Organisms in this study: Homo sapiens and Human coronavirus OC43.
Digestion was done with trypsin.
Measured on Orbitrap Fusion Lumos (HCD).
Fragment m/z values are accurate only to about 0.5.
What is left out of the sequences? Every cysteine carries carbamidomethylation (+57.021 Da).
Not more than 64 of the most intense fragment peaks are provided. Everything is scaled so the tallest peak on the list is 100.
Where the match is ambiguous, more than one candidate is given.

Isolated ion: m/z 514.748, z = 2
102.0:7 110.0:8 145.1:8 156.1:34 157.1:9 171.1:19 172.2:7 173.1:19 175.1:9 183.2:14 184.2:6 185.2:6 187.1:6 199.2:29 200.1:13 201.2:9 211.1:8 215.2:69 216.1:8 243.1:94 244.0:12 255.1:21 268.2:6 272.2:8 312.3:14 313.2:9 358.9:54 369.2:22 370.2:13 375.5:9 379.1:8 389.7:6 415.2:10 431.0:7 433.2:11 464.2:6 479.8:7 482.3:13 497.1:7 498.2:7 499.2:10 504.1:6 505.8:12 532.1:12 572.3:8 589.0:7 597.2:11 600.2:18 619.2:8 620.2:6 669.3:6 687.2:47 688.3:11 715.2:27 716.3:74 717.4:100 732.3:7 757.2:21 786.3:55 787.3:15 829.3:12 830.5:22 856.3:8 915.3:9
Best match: LEVSTEDVH [confident]
Formula: C43H69N11O18 | Matched intensity: 37% | Source protein: Transcription factor E2F8 (E2F8, A0AVK6) | Species: Homo sapiens | Stretches of unproven order: none
Peak annotations: 156.1 is y1, 255.1 is y2, 370.2 is y3, 499.2 is y4, 600.2 is y5, 687.2 is y6, 786.3 is y7, 915.3 is y8, 243.1 is b2, 669.3 is y6-H2O, 215.2 is a2, 505.8 is precursor-H2O^2+, 110.0 is imm. H, 688.3 is y6 M+1, 787.3 is y7 M+1